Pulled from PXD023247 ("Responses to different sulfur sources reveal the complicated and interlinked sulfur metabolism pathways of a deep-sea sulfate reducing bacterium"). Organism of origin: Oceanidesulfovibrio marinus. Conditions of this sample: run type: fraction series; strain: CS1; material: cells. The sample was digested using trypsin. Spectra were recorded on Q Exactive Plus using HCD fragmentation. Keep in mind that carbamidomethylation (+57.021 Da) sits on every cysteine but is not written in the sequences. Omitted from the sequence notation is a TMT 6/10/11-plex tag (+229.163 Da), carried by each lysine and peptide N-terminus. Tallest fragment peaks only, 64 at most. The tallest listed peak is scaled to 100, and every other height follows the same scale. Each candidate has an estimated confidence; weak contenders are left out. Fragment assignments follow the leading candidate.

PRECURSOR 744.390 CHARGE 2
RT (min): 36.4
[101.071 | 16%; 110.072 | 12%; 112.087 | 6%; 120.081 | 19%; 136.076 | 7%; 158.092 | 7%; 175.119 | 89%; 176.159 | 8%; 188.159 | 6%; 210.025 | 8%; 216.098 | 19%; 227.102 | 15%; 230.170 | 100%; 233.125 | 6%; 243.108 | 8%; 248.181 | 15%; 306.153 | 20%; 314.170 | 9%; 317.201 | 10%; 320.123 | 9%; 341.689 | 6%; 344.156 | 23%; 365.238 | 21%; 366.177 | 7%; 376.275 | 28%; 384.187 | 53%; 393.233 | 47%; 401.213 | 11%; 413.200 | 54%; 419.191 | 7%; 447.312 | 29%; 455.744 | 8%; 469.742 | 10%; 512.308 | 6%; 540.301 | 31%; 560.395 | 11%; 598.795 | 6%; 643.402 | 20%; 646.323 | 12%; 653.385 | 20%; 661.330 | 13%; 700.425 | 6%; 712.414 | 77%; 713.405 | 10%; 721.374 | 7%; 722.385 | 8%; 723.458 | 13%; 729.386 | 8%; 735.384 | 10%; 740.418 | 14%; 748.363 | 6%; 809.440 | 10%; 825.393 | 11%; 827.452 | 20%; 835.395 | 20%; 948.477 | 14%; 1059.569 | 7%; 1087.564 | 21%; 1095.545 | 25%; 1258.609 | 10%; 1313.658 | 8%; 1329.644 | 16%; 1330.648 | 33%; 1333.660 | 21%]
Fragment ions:
m/z 175.12: y_1 +R
m/z 401.21: y_3 +PE
m/z 661.33: y_5 +PY
m/z 748.36: y_6 +S
m/z 835.40: y_7 +S
m/z 948.48: y_8 +I
m/z 1095.55: y_9 +F
m/z 393.23: b_1 +Y
m/z 540.30: b_2 +F
m/z 653.39: b_3 +I
m/z 740.42: b_4 +S
m/z 827.45: b_5 +S
m/z 1087.56: b_7 +PY
m/z 1313.66: b_9 +PE
m/z 158.09: y_1-17
m/z 384.19: y_3-17
m/z 809.44: b_5-18
m/z 365.24: a_1
m/z 512.31: a_2
m/z 1059.57: a_7
m/z 735.38: prec-18^2+
m/z 227.10: PE internal
m/z 112.09: imm. R-17
m/z 120.08: imm. F
m/z 136.08: imm. Y
m/z 230.17: whole tag
Candidate: YFISSPYPER (prob. 99%)
Modified residues: only the fixed ones; Backbone bonds with an ion: 7 of 9; Organism: Oceanidesulfovibrio marinus; Residues whose order the peaks leave open: P6-Y7, P8-E9